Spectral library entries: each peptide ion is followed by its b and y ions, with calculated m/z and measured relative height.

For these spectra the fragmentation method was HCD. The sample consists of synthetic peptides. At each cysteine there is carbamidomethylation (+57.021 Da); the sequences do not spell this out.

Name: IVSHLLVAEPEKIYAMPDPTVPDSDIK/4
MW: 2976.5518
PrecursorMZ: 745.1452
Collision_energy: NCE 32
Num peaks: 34
147.113 8 y_1
213.160 3 b_2
260.197 19 y_2
337.671 11 y_6 2+
375.224 1 y_3
387.206 1 y_7 2+
437.251 9 b_4
462.256 13 y_4
486.256 25 y_9 2+
550.335 25 b_5
577.283 4 y_5
592.296 4 y_11 2+
631.350 3 b_17 3+
658.882 2 b_12 2+
663.419 22 b_6
674.336 100 y_6
715.424 7 b_13 2+
762.487 23 b_7
773.404 16 y_7
796.956 4 b_14 2+
832.475 12 b_15 2+
833.524 11 b_8
874.452 13 y_8
897.995 10 b_16 2+
962.567 30 b_9
971.504 24 y_9
1004.035 7 b_18 2+
1086.531 3 y_10
1183.584 3 y_11
1188.662 5 b_11
1316.757 2 b_12
1429.841 1 b_13
1663.942 2 b_15
1794.982 2 b_16

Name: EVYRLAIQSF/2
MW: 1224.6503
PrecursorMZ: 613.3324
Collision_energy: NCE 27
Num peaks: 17
166.086 67 y_1
229.118 10 b_2
253.118 100 y_2
366.706 6 b_6 2+
381.177 19 y_3
423.248 3 b_7 2+
487.277 9 b_8 2+
494.261 4 y_4
530.793 7 b_9 2+
548.283 9 b_4
661.367 9 b_5
732.404 49 b_6
834.483 4 y_7
845.488 98 b_7
973.547 88 b_8
997.547 18 y_8
1060.579 16 b_9

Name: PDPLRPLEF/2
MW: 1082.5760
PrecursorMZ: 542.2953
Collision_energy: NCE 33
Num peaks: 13
166.086 12 y_1
213.087 31 b_2
295.129 1 y_2
436.255 20 y_7 2+
459.756 2 b_8 2+
505.266 4 y_4
579.325 3 b_5
661.367 6 y_5
774.451 8 y_6
789.462 2 b_7
871.504 100 y_7
918.504 4 b_8
986.531 18 y_8

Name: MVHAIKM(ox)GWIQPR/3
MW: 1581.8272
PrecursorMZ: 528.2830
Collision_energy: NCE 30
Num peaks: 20
175.119 6 y_1
231.116 11 b_2
272.172 22 y_2
368.175 39 b_3
400.230 33 y_3
439.212 20 b_4
513.314 59 y_4
516.276 24 y_8 2+
535.767 6 b_9 2+
552.296 15 b_5
572.818 19 y_9 2+
608.337 56 y_10 2+
676.866 100 y_11 2+
680.391 6 b_6
699.394 17 y_5
726.401 15 y_12 2+
756.415 46 y_6
903.451 17 y_7
1031.546 7 y_8
1144.630 6 y_9

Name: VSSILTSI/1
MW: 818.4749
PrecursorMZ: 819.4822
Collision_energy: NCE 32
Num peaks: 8
187.108 34 b_2
219.134 74 y_2
274.140 77 b_3
320.182 47 y_3
387.224 100 b_4
433.266 26 y_4
500.308 40 b_5
601.356 13 b_6

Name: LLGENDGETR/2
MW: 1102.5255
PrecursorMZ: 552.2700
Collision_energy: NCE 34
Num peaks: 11
175.119 9 y_1
227.175 11 b_2
276.167 11 y_2
284.197 5 b_3
462.231 21 y_4
495.728 2 y_9 2+
577.258 8 y_5
691.301 17 y_6
820.343 6 y_7
877.365 100 y_8
990.449 11 y_9

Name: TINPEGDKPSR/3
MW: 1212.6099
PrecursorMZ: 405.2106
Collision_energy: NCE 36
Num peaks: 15
175.119 20 y_1
180.106 3 y_3 2+
215.139 16 b_2
244.153 2 y_4 2+
262.151 7 y_2
330.177 9 y_6 2+
359.204 85 y_3
394.698 10 y_7 2+
443.225 71 y_8 2+
487.299 100 y_4
500.246 3 y_9 2+
602.326 9 y_5
659.347 77 y_6
788.390 53 y_7
885.442 15 y_8